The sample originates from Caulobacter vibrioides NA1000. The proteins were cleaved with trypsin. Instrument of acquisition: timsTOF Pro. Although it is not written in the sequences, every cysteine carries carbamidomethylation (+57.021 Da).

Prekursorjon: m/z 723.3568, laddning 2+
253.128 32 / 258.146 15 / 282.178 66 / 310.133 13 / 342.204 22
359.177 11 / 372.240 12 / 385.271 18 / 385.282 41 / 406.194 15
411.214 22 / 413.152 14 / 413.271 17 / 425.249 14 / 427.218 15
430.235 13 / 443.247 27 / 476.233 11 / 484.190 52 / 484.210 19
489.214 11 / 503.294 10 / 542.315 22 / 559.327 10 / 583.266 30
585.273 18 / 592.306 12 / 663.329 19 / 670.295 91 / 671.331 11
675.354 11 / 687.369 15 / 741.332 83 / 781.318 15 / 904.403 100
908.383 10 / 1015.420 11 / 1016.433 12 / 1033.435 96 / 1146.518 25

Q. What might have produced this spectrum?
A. VTVIEYASVACPH
Estimated confidence: confident, 99%
Close rivals: none close

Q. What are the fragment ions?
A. 253.128 = y2 | 282.178 = b3-H2O | 385.282 = a4 | 406.194 = int. IEY | 413.152 = y3 | 413.271 = b4 | 443.247 = int. TVIE | 484.190 = y4 | 542.315 = b5 | 583.266 = y5 | 670.295 = y6 | 687.369 = b6-H2O | 741.332 = y7 | 904.403 = y8 | 1015.420 = y9-H2O | 1033.435 = y9 | 1146.518 = y10

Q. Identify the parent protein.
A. Thiol:disulfide interchange protein dsbA (CCNA_00379, A0A0H3C562), residues 42 to 54.

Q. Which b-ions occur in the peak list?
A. b4 and b5.